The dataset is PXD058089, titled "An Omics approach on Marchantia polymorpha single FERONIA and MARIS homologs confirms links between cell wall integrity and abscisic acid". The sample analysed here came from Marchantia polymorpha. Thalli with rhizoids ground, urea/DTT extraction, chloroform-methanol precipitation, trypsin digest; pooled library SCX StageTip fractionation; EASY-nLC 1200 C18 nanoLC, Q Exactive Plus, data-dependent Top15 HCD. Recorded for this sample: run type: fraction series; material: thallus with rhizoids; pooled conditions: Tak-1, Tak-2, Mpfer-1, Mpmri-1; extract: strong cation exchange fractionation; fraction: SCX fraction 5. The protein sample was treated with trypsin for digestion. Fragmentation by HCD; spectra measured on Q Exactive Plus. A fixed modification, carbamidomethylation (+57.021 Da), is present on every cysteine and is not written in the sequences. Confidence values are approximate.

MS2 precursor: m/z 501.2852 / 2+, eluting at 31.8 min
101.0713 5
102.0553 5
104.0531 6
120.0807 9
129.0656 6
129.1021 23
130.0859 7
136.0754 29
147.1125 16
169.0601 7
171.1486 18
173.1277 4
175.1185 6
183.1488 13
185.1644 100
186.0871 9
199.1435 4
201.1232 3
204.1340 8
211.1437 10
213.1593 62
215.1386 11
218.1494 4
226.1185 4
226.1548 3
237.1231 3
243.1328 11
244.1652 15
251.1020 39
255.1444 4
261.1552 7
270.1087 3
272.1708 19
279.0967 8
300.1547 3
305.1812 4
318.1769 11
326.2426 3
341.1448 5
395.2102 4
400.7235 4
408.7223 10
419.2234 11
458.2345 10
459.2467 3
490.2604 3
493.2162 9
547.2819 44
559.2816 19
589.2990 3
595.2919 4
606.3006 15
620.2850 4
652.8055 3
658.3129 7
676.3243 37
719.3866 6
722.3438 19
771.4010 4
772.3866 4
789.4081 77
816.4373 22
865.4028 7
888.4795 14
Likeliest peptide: IVIEGATGNK
Reliability: very high, 99%
Mods: none
Chemical formula: C43H76N12O15
Calculated monoisotopic mass: 1000.5553 Da
Error: +0.5 ppm
Explained intensity: 56%
Bond coverage: 9 of 9
Fragment matches:
ion	m/z
y1	147.1125
y2	261.1552
y3	318.1769
y4	419.2234
y5	490.2604
y6	547.2819
y7	676.3243
y8	789.4081
y8++	395.2102
y9	888.4795
b2	213.1593
b3	326.2426
y1-H2O	129.1021
y1-NH3	130.0859
y5-NH3++	237.1231
y7-H2O	658.3129
y8-H2O	771.4010
y8-NH3	772.3866
a2	185.1644
int GA-CO	101.0713
int GA	129.0656
int IE-CO	215.1386
int IE	243.1328
int IEG	300.1547
imm E	102.0553
Probably co-isolated: GQPLIACSR/2 at m/z 501.26, with y1 175.1185, b2 186.0871, y4 493.2162, y5 606.3006, y6 719.3866, y7 816.4373